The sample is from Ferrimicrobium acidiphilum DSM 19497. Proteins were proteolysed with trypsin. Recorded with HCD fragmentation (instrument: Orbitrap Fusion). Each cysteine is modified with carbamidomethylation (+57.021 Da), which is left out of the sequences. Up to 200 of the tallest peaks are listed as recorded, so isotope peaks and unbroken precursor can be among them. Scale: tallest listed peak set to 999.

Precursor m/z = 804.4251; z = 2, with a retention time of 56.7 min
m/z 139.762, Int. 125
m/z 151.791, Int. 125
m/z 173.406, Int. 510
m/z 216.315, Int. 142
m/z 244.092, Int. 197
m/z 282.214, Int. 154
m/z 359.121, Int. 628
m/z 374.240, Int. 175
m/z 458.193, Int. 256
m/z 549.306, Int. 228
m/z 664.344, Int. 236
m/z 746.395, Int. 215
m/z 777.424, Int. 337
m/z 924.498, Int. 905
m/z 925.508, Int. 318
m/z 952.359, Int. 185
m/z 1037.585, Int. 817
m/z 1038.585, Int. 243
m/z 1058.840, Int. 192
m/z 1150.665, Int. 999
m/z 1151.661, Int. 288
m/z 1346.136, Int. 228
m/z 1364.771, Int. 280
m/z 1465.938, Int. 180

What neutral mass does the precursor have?
Multiplying (m/z − 1.00728) by 2 gives a neutral mass of 1606.836 Da.

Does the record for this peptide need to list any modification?
No, nothing to report.

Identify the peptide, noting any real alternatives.
- DQDVLLFIDNIFR | 99%

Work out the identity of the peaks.
549.306 (y(4)), 664.344 (y(5)), 777.424 (y(6)), 924.498 (y(7)), 1037.585 (y(8)), 1150.665 (y(9)), 1364.771 (y(11)), 244.092 (b(2)), 359.121 (b(3)), 458.193 (b(4)), 925.508 (y(7) 13C), 1038.585 (y(8) 13C), 1151.661 (y(9) 13C)

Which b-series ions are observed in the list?
b2, b3 and b4.